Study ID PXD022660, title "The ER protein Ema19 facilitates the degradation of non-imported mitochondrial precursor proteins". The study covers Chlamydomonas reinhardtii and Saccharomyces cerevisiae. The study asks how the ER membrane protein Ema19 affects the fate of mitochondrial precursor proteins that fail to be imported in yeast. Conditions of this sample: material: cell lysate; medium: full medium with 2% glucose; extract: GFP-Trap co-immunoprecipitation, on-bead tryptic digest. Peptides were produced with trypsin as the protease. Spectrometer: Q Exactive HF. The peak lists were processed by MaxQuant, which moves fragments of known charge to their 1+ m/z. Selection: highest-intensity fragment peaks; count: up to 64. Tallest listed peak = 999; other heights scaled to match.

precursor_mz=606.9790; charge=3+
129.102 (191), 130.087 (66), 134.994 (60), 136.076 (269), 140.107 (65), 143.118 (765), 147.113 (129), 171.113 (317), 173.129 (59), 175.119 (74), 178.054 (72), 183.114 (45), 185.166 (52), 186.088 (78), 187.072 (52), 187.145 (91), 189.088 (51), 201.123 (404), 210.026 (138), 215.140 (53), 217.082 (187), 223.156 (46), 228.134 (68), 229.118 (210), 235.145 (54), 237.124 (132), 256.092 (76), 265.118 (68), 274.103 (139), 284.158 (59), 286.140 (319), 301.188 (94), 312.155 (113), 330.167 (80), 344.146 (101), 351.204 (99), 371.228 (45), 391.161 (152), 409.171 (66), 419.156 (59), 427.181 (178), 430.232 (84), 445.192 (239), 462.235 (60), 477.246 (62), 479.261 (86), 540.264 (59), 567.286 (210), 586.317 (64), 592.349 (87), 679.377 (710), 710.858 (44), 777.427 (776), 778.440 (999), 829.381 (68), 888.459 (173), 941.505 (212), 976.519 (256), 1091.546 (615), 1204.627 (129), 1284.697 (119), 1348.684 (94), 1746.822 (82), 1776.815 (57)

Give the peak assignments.
  777.43 y(7)
  143.12 a(2)
  1091.55 y(10)
  286.14 b(3)
  171.11 b(2)
  976.52 y(9)
  445.19 int(DIDT)
  567.29 y(5)
  129.10 y(1)-H2O
  888.46 y(8)-NH3
  1204.63 y(11)
  147.11 y(1)
  312.16 int(IDT-H2O)
  344.15 int(DID)
  301.19 y(3)
  430.23 y(4)
  330.17 int(IDT)
  130.09 y(1)-NH3
  477.25 int(PLHE)
  284.16 y(3)-NH3
  710.86 y(13)²⁺

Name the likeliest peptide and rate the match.
1) AVDIDTIDAQPLHEGPK [almost certain, 99%]

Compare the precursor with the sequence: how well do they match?
The theoretical value, m/z 606.9793, yields a relative error of -0.4 ppm.